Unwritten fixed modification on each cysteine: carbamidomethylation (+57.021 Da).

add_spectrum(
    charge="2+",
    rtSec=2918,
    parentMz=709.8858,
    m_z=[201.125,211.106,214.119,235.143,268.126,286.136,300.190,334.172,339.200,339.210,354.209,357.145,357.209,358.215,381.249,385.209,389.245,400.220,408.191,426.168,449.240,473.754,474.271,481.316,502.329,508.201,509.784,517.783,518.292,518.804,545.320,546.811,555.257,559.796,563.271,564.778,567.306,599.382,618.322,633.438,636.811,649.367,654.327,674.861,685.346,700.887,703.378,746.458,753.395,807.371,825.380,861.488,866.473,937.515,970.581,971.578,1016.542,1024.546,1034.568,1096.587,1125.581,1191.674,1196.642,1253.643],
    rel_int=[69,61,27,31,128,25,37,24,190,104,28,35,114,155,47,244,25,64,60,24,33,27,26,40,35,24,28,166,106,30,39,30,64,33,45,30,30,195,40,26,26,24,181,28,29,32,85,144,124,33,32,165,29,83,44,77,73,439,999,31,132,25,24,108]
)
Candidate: Q(deam)VGVPALVVFM(ox)NK
Confidence: confident
Other possibilities: none
Chemical formula: C65H107N15O18S; Monoisotopic mass: 1417.7639 Da; Precursor error: -4.8 ppm; Explained intensity: 44%; Bond coverage: 8 of 12; Protein's organism: Caulobacter vibrioides; Residues whose order the peaks leave open: Q1-G3, M11-K13
Annotated peaks: y(3) 408.191, y(4) 555.257, y(5) 654.327, y(6) 753.395, y(7) 866.473, y(8) 937.515, y(9) 1034.568, y(9) 2+ 517.783, b(3) 286.136, b(4) 385.209, b(2)-H2O 211.106, b(3)-H2O 268.126, a(2) 201.125, a(4) 357.209, prec-H2O 2+ 700.887, internal-VPAL 381.249

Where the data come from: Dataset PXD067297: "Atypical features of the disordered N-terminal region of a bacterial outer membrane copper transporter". In terms of species, the sample is from Caulobacter vibrioides NA1000. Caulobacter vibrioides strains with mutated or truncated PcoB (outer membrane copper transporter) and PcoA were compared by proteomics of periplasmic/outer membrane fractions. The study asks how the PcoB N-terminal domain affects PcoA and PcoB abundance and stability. Experimental condition: strain: NA1000; medium: PYE. The peptides result from digestion with trypsin. Spectra were acquired on timsTOF Pro.